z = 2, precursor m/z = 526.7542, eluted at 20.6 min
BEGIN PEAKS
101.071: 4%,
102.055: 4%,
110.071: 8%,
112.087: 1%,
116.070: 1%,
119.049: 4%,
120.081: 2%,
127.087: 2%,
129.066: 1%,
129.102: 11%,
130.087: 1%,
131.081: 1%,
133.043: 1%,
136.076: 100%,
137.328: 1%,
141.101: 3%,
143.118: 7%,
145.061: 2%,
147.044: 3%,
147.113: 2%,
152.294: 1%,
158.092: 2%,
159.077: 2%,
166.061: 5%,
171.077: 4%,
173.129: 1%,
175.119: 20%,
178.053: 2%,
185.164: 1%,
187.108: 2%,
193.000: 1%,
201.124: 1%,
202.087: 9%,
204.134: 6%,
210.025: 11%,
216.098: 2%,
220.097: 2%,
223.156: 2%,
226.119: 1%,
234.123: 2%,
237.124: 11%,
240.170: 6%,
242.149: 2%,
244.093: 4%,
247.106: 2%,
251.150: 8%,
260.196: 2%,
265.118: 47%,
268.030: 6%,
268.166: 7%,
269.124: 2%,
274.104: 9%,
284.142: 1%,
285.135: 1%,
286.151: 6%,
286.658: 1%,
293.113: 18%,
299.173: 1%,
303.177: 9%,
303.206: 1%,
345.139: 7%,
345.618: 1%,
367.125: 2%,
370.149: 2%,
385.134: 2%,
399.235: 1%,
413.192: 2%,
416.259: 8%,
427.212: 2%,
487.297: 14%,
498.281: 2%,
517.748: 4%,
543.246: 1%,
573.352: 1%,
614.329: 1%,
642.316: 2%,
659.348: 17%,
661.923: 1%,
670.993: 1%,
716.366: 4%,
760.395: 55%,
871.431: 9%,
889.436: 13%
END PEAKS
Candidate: YETD[+57.0215]AIQR
Match probability: 90%
Runners-up: -
Matched intensity: 67%
Bonds covered: 7 of 7
Measured neutral mass: 1051.494 Da
Residues whose order the peaks leave open: none
Identified fragments: 136.076 -> Imm-Y | 760.395 -> y6 | 265.118 -> a2 | 175.119 -> y1 | 293.113 -> b2 | 659.348 -> y5 | 487.297 -> y4 | 889.436 -> y7 | 871.431 -> y7-H2O | 274.104 -> internal TD[+57.0215] | 303.177 -> y2 | 416.259 -> y3 | 345.139 -> internal TD[+57.0215]A | 286.151 -> y2-NH3 | 102.055 -> Imm-E | 244.093 -> internal D[+57.0215]A | 101.071 -> Imm-Q | 517.748 -> precursor-H2O++ | 216.098 -> internal D[+57.0215]A-CO | 642.316 -> y5-NH3 | 158.092 -> y1-NH3 | 242.149 -> internal IQ | 399.235 -> y3-NH3 | 112.087 -> Imm-R-NH3

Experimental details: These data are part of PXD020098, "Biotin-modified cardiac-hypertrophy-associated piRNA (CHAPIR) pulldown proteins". Species: Mus musculus. Experimental condition: material: cardiomyocytes; treatment: biotinylated CHAPIR piRNA pull-down; time: 48 h after transfection; extract: streptavidin bead pull-down, whole gel lane. Proteolysis: trypsin. The mass spectrometer used for acquisition was Q Exactive.